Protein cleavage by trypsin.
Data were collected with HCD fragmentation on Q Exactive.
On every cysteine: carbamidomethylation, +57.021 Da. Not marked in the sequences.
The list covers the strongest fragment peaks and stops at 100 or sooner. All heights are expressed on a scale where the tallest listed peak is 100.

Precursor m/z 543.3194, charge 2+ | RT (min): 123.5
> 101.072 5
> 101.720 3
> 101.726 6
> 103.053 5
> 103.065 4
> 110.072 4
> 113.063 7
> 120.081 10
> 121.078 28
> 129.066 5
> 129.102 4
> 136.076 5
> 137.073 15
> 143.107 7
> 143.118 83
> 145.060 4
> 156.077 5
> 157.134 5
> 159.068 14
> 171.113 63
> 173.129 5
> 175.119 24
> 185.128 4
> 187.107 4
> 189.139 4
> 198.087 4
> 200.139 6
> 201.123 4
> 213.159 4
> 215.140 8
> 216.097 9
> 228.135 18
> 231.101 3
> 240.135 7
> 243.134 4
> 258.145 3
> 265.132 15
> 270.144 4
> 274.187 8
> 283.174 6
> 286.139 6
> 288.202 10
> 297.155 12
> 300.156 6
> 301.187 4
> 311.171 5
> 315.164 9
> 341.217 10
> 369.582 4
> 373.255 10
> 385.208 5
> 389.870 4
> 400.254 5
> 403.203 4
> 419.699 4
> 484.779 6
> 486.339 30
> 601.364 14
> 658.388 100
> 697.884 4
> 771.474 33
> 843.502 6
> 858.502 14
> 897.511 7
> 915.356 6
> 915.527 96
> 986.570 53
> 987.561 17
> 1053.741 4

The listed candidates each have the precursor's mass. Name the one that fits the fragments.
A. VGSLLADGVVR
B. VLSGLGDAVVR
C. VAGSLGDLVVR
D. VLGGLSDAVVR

Answer: C
Matches (b and y ions) = 4 for A, 5 for B, 14 for C and 5 for D.

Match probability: 99%
Ions assigned:
101.072	internal-AG-28
129.066	internal-AG
143.118	a2
145.060	internal-GS
171.113	b2
173.129	internal-SL-28
175.119	y1
198.087	internal-AGS-18
200.139	a3
201.123	internal-SL
213.159	internal-LV
216.097	internal-AGS
228.135	b3
240.135	internal-GSL-18
258.145	internal-GSL
274.187	y2
286.139	internal-LGD
297.155	b4-18
301.187	y5^2
315.164	b4
373.255	y3
385.208	internal-GDLV
484.779	y10-18^2
486.339	y4
601.364	y5
658.388	y6
771.474	y7
858.502	y8
897.511	y9-18
915.527	y9
986.570	y10